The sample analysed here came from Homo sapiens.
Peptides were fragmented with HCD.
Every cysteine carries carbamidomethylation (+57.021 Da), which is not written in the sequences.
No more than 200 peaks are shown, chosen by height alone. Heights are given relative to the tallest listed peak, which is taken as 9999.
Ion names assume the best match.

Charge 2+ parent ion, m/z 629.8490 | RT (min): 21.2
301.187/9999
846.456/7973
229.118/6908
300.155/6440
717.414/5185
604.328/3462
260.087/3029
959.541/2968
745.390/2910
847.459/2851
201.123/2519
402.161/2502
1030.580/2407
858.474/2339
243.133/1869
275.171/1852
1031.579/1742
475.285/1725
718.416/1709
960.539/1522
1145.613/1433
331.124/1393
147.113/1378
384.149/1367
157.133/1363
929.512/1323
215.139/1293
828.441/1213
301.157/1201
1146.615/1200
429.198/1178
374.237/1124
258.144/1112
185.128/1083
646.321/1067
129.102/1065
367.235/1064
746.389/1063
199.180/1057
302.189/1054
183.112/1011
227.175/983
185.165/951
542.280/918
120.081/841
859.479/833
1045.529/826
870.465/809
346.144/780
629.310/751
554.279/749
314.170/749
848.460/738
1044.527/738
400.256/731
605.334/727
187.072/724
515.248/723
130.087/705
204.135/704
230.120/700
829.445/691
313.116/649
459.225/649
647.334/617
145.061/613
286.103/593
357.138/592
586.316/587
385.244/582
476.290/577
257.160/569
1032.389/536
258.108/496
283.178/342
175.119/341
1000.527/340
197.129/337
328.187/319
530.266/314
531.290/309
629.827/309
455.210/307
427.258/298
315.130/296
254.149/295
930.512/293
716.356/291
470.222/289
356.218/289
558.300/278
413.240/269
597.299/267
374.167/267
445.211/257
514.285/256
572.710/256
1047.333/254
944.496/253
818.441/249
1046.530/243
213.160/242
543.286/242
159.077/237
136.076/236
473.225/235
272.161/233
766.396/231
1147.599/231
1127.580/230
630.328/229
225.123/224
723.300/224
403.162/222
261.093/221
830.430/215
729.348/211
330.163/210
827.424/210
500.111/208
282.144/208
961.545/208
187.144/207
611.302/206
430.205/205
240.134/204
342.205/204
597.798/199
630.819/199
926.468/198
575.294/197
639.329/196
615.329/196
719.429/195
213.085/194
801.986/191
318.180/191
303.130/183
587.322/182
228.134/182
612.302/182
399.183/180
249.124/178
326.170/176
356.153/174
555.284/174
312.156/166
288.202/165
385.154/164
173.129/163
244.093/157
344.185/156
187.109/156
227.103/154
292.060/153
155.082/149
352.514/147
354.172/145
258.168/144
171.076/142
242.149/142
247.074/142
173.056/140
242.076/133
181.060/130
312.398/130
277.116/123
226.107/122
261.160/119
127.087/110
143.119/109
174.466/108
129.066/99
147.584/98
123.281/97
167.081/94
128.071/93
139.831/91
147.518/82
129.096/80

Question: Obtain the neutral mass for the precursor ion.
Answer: 1257.683 Da, calculated as (m/z − 1.00728) × 2.

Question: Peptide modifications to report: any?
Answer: None to report.

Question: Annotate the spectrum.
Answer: 147.113 (y(1)), 275.171 (y(2)), 374.237 (y(3)), 475.285 (y(4)), 604.328 (y(5)), 717.414 (y(6)), 846.456 (y(7)), 959.541 (y(8)), 1030.580 (y(9)), 1145.613 (y(10)), 229.118 (b(2)), 300.155 (b(3)), 413.240 (b(4)), 542.280 (b(5)), 129.102 (y(1)-H2O), 130.087 (y(1)-NH3), 257.160 (y(2)-H2O), 258.144 (y(2)-NH3), 586.316 (y(5)-H2O), 828.441 (y(7)-H2O), 282.144 (b(3)-H2O), 766.396 (b(7)-H2O), 201.123 (a(2)), 272.161 (a(3)), 385.244 (a(4)), 514.285 (a(5)), 157.133 (internal AL-CO), 159.077 (internal DA-CO), 185.128 (internal AL), 187.072 (internal DA), 215.139 (internal LE-CO), 225.123 (internal LE-H2O), 228.134 (internal VQ), 243.133 (internal LE), 312.156 (internal ETV-H2O), 314.170 (internal ALE), 330.163 (internal ETV), 356.218 (internal LEI), 427.258 (internal ALEI), 429.198 (internal DALE), 473.225 (internal EIET), 230.120 (b(2) 13C), 301.157 (b(3) 13C), 430.205 (internal DALE 13C), 476.290 (y(4) 13C), 543.286 (b(5) 13C), 587.322 (y(5)-H2O 13C), 605.334 (y(5) 13C), 718.416 (y(6) 13C), 829.445 (y(7)-H2O 13C), 847.459 (y(7) 13C), 848.460 (y(7) 13C2), 960.539 (y(8) 13C), 961.545 (y(8) 13C2), 1031.579 (y(9) 13C), 1146.615 (y(10) 13C)

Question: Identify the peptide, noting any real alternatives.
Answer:
#1 LDALEIETVQK | 99%

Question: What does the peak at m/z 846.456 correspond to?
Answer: The peak at m/z 846.456 is the ion y(7), which here means the last 7 residues (EIETVQK), charge 1+.